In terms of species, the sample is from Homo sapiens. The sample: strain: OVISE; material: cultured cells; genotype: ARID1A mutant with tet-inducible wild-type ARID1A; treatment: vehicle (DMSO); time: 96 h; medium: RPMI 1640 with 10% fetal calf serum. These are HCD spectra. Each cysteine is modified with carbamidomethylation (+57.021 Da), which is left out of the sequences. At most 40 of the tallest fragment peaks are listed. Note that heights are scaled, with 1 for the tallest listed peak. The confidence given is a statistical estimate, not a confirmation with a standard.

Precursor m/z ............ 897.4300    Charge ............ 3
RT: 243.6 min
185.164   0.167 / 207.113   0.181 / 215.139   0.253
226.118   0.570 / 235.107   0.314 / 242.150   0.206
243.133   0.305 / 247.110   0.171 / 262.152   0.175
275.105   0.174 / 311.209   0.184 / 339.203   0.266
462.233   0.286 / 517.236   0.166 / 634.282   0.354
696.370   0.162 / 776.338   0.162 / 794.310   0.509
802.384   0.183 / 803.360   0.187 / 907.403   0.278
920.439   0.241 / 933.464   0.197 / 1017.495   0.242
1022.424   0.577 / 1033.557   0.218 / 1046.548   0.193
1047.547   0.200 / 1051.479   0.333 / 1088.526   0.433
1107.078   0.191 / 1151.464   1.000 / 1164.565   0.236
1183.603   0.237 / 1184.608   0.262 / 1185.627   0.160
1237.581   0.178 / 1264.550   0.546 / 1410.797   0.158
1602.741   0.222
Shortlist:
#1 VIDGFDELGAAPGALIEDICGDWEK (confidence 0.90)
Mods: only the fixed ones
Formula: C119H180N28O41S
Share of listed intensity explained: 58%
Bonds covered: 10 of 24
Taxon: Homo sapiens
Neutral mass: 2689.268 Da
What each peak is: a2 = 185.16, int. EL-CO = 215.14, int. APG = 226.12, int. LGA = 242.15, int. EL = 243.13, int. PGAL = 339.20, y3 = 462.23, y5 = 634.28, b7 = 776.34, y6 = 794.31, y7 = 907.40, b10 = 1017.50, y8 = 1022.42, b11 = 1088.53, y9 = 1151.46, y10 = 1264.55, y14 = 1602.74